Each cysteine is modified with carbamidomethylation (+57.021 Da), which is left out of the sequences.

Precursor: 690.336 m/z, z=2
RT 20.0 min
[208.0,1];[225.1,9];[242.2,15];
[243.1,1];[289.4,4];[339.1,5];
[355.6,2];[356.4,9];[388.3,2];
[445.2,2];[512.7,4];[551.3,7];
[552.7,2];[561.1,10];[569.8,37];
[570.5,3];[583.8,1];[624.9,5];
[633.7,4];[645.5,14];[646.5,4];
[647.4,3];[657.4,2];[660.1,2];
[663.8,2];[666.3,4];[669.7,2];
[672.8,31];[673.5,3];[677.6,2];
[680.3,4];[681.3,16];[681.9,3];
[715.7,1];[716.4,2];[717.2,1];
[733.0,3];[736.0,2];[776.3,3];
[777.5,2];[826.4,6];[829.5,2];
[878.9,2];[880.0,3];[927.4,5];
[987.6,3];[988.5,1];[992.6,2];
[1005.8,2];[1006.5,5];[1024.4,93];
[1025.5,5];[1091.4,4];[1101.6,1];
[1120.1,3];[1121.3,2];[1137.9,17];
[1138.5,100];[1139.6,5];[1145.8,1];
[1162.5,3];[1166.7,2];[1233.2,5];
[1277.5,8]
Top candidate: LQNPTCDYVAAK (confident)
Mods: only the fixed ones
Elemental formula: C59H94N16O20S
Monoisotopic mass: 1378.6551 Da
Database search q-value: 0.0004
Protein match: Methionine gamma-lyase (mdeA_1, A0A136WFP8)
Observed mass: 1378.657 Da
Residues the ladder does not order: A11-K12
Marked peaks:
[208.0,1] "none";[225.1,9] "b2-NH3";[242.2,15] "b2";
[243.1,1] "none";[289.4,4] "none";[339.1,5] "b3-NH3";
[355.6,2] "none";[356.4,9] "b3";[388.3,2] "y4";
[445.2,2] "none";[512.7,4] "y9^2";[551.3,7] "y5";
[552.7,2] "none";[561.1,10] "y10-H2O^2";[569.8,37] "y10^2";
[570.5,3] "none";[583.8,1] "none";[624.9,5] "none";
[633.7,4] "y11^2";[645.5,14] "none";[646.5,4] "none";
[647.4,3] "none";[657.4,2] "none";[660.1,2] "none";
[663.8,2] "none";[666.3,4] "y6";[669.7,2] "none";
[672.8,31] "none";[673.5,3] "none";[677.6,2] "none";
[680.3,4] "none";[681.3,16] "p-H2O^2";[681.9,3] "none";
[715.7,1] "none";[716.4,2] "none";[717.2,1] "none";
[733.0,3] "none";[736.0,2] "none";[776.3,3] "none";
[777.5,2] "none";[826.4,6] "y7";[829.5,2] "none";
[878.9,2] "none";[880.0,3] "none";[927.4,5] "y8";
[987.6,3] "none";[988.5,1] "none";[992.6,2] "none";
[1005.8,2] "none";[1006.5,5] "y9-H2O";[1024.4,93] "y9";
[1025.5,5] "y9 iso1";[1091.4,4] "b9";[1101.6,1] "none";
[1120.1,3] "none";[1121.3,2] "none";[1137.9,17] "none";
[1138.5,100] "y10";[1139.6,5] "y10 iso1";[1145.8,1] "none";
[1162.5,3] "b10";[1166.7,2] "none";[1233.2,5] "none";
[1277.5,8] "none"

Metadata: The study's record names Acetobacterium wieringae and Anaerotignum neopropionicum DSM 3847. The sample: strain: Acetobacterium wieringae strain JM + Anaerotignum neopropionicum DSM 3847; material: cell pellet; treatment: carbon monoxide with 20 mM acetate; medium: basal medium with 1 mM formate, 0.1 g/L yeast extract, 20 mM acetate, CO/N2/CO2 (50:30:20) headspace; time: day 15; extract: SDS lysate, in-gel trypsin digest; fraction: gel slice 2. Cleaved with trypsin. Tandem mass spectra were obtained on LTQ Orbitrap by means of CID fragmentation. Fragments were measured at unit resolution, so match them within 0.5 m/z.